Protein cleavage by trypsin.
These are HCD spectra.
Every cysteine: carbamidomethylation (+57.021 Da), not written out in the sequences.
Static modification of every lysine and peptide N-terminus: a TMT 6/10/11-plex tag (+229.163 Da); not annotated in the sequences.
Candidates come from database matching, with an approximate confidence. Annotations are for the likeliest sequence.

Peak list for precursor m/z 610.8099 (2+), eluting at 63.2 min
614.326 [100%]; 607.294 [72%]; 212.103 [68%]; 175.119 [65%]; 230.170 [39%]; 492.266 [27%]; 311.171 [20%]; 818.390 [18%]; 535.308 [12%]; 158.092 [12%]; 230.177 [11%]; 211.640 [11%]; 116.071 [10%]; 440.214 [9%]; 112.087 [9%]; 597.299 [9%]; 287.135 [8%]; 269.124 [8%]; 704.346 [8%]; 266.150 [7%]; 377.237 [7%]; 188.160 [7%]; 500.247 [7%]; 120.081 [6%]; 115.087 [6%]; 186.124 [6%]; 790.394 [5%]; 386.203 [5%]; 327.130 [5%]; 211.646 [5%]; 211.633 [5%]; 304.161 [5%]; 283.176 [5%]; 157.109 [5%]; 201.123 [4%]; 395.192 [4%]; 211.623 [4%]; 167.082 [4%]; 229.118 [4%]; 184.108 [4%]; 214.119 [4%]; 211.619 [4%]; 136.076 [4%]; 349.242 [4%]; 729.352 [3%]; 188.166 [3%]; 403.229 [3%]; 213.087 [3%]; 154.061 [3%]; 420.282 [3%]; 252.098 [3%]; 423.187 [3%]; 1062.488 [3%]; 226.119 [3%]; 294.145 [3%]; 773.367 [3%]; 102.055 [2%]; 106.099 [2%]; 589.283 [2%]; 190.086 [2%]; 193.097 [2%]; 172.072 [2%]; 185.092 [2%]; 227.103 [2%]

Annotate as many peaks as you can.
102.055 [imm(E)], 112.087 [imm(R-NH3)], 120.081 [imm(F)], 157.109 [y1-H2O], 158.092 [y1-NH3], 175.119 [y1], 184.108 [int(PN-CO)], 185.092 [int(DP-CO)], 186.124 [int(NV-CO)], 201.123 [int(VE-CO)], 212.103 [int(PN)], 213.087 [int(DP)], 214.119 [int(NV)], 229.118 [int(VE)], 230.170 [whole tag], 287.135 [y2-NH3], 304.161 [y2], 311.171 [int(PNV)], 327.130 [int(DPN)], 349.242 [a1], 377.237 [b1], 386.203 [y3-NH3], 403.229 [y3], 440.214 [int(PNVE)], 492.266 [b2], 500.247 [y4-NH3], 589.283 [b3-H2O], 597.299 [y5-NH3], 607.294 [b3], 614.326 [y5], 704.346 [b4], 729.352 [y6], 790.394 [a5], 818.390 [b5]

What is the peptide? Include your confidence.
FDDPNVER - 0.99